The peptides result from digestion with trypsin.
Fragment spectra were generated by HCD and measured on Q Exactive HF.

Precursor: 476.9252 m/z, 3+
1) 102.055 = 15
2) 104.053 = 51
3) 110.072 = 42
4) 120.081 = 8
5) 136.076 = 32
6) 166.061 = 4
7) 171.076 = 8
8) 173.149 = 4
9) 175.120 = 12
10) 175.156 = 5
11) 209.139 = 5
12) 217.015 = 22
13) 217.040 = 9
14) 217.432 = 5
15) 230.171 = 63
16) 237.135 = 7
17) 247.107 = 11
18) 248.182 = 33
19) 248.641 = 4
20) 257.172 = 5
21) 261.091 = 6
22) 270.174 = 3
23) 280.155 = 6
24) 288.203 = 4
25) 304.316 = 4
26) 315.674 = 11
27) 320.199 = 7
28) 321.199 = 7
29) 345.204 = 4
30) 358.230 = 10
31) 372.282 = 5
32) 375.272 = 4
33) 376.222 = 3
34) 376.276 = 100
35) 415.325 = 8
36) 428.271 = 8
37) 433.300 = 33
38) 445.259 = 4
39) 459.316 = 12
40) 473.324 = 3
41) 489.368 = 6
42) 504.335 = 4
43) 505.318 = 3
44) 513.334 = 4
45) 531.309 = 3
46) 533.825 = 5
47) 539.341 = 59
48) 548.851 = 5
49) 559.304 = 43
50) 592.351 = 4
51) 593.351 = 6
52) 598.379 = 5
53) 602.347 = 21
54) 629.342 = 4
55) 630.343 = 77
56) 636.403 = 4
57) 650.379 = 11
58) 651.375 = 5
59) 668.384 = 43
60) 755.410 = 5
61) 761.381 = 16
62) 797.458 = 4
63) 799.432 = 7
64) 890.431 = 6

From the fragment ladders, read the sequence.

The precursor has m/z 476.9252 and charge 3+, which gives a neutral mass of 1427.754 Da.

y series, C-terminal residue first, counted from water plus a proton (19.018):
y1 376.276: +357.258 = K(+229.16)
y2 539.341: +163.065 = Y
y3 668.384: +129.043 = E
y4 799.432: +131.048 = M
Step from the final y ion to the whole peptide (MH+): 629.33 = a gap that this step does not resolve

b ladder (N-terminus first), start = proton (1.007):
b1 358.230: +357.223 = Q with the terminal +229.16
b2 445.259: +87.029 = S
b3 559.304: +114.045 = N
b4 630.343: +71.039 = A
b5 761.381: +131.038 = M
b6 890.431: +129.050 = E
What remains between the final b ion and the whole peptide (MH+, less water)? 520.32 = perhaps K(+229.16) + Y (order unknown)

The peptide that matches is (+229.16)-QSNAMEYK(+229.16), with a calculated mass of 1427.748 Da.

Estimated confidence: 0.99
Fragment matches:
102.055: Imm-E
104.053: Imm-M
136.076: Imm-Y
230.171: tag ion
261.091: int ME
270.174: y2^2
358.230: b1
376.276: y1
445.259: b2
531.309: a3
539.341: y2
559.304: b3
602.347: a4
630.343: b4
650.379: y3-H2O
668.384: y3
761.381: b5
799.432: y4
890.431: b6